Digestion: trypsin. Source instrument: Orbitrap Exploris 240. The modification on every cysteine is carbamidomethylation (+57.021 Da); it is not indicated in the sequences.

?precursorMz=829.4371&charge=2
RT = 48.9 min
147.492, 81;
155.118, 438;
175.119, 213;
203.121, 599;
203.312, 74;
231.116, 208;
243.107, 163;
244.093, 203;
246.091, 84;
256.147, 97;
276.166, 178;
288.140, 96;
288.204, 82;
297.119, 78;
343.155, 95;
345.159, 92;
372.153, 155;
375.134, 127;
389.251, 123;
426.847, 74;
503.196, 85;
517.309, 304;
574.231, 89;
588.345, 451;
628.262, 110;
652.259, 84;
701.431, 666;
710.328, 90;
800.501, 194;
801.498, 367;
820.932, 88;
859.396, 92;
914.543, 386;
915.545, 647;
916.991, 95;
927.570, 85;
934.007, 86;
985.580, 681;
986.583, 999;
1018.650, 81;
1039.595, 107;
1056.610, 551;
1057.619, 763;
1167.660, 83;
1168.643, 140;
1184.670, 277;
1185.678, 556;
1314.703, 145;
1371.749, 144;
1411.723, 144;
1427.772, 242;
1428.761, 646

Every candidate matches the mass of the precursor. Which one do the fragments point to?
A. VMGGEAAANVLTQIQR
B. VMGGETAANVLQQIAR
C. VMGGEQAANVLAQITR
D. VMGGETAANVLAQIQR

VMGGEQAANVLAQITR, candidate C. Matching the b and y ions to the spectrum gives 6 for A, 6 for B, 15 for C and 6 for D.

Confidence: 99%
Peaks accounted for: y9 at 985.58, y6 at 701.43, a2 at 203.12, y10 at 1056.61, y5 at 588.35, y8 at 914.54, y4 at 517.31, y11 at 1184.67, y14 at 1427.77, y1 at 175.12, b2 at 231.12, int(GGE) at 244.09, y7 at 800.50, y2 at 276.17, int(GGEQ) at 372.15, int(MGGE) at 375.13, y3 at 389.25, y10-NH3 at 1039.60, b3 at 288.14, b4 at 345.16, p-NH3++ at 820.93, int(MGG) at 246.09, y11-NH3 at 1167.66